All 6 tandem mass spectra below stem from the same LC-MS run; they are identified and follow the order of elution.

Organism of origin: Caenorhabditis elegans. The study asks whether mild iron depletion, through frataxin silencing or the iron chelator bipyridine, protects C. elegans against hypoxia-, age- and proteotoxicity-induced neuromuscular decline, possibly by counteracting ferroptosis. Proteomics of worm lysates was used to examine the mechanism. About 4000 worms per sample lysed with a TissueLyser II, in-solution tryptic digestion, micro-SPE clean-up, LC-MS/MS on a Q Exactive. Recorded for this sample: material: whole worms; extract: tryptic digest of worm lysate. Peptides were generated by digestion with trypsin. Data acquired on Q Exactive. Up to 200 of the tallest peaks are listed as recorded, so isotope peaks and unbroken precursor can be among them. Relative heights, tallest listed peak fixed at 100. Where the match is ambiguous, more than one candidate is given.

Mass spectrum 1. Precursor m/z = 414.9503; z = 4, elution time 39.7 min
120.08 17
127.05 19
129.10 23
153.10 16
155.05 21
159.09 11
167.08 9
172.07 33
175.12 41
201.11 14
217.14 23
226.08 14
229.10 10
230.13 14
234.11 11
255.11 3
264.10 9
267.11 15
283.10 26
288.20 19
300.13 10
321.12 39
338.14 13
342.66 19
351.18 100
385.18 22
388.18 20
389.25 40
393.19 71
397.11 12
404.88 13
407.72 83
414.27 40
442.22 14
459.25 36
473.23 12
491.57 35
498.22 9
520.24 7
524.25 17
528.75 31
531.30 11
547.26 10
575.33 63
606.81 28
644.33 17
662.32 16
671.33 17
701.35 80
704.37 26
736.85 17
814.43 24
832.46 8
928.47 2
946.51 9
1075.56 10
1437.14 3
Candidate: SPMEHENKEWTLR, 99%
Calculated monoisotopic mass: 1655.7726 Da
Measured neutral mass: 1655.772 Da
Fragment annotation:
y1: 175.12
y2: 288.20
y3: 389.25
y4: 575.33
y5: 704.37
y6: 832.46
y7: 946.51
y8: 1075.56
y9^2: 606.81
y9^3: 404.88
y10^2: 671.33
y11^2: 736.85
y11^3: 491.57
y12^4: 393.19
y10-H2O^2: 662.32
b2-H2O: 167.08
imm W: 159.09
Likely interfering peptide: GNQMLGNAHFR/3 at m/z 415.54, with b2 172.07, b3 300.13, y3 459.25, y5 644.33, y6 701.35, y7 814.43

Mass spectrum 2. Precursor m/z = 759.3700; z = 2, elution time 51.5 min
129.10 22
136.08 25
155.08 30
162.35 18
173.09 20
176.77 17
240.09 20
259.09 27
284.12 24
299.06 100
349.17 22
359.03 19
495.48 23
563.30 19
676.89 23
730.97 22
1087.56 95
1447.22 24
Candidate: ATEEPEQAVTISDK, 90%
Calculated monoisotopic mass: 1516.7257 Da
Measured neutral mass: 1516.725 Da
Fragment annotation:
y3: 349.17
y5: 563.30
y10: 1087.56
b2: 173.09
y1-H2O: 129.10
b2-H2O: 155.08
b3-H2O: 284.12

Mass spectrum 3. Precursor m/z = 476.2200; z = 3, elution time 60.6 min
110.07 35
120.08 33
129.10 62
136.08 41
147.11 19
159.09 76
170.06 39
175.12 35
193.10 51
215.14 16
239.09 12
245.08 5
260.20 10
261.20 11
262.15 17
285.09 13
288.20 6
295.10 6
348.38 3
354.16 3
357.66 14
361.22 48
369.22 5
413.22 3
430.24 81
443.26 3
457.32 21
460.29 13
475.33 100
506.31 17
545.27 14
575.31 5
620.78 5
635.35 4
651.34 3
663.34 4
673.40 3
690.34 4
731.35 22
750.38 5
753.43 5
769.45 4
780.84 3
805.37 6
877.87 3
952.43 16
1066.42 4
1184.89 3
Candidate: WC(+57.02)KFDDDVVSR, 99%
Calculated monoisotopic mass: 1425.6347 Da
Measured neutral mass: 1425.638 Da
Fragment annotation:
y1: 175.12
y2: 262.15
y3: 361.22
y4: 460.29
y5: 575.31
y6: 690.34
y7: 805.37
y8: 952.43
y10^2: 620.78
b8: 1066.42
imm F: 120.08
imm W: 159.09

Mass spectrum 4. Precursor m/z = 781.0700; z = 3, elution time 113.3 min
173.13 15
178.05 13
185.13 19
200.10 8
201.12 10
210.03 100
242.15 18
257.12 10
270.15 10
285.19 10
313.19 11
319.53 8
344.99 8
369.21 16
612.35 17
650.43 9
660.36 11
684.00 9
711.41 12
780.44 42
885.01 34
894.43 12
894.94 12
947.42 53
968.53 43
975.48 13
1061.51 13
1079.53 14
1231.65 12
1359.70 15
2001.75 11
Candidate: AIGAQLAENNEYVWAVHTINK, 90%
Calculated monoisotopic mass: 2340.1862 Da
Measured neutral mass: 2340.188 Da
Fragment annotation:
y5: 612.35
y6: 711.41
y8: 968.53
y11: 1359.70
y15^2: 894.43
b2: 185.13
b3: 242.15
b4: 313.19
b18-H2O^2: 975.48
a4: 285.19
internal GAQ: 257.12
y15^2+i: 894.94

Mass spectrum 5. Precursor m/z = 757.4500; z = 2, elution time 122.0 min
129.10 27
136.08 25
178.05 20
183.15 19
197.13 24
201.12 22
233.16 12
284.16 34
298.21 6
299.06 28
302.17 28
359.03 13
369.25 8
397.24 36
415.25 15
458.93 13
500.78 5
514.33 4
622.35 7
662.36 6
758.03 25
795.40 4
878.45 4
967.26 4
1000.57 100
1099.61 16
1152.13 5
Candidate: SLTLVPIQTSIVDK, 90%
Calculated monoisotopic mass: 1512.8763 Da
Measured neutral mass: 1512.885 Da
Fragment annotation:
y6: 662.36
y9: 1000.57
y9^2: 500.78
y10: 1099.61
b2: 201.12
b3: 302.17
b4: 415.25
b5: 514.33
y1-H2O: 129.10
b3-H2O: 284.16
b4-H2O: 397.24
internal VP: 197.13

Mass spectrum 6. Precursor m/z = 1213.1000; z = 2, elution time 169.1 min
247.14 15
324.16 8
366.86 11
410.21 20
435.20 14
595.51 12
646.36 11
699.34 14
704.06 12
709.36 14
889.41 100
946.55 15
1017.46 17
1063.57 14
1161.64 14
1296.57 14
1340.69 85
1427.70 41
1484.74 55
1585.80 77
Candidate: VFYMEGITGSPIIQPLEDEMR, 90%
Calculated monoisotopic mass: 2424.1705 Da
Measured neutral mass: 2424.185 Da
Fragment annotation:
y3: 435.20
y7: 889.41
y8: 1017.46
y11: 1340.69
y12: 1427.70
y13: 1484.74
y14: 1585.80
b2: 247.14
b3: 410.21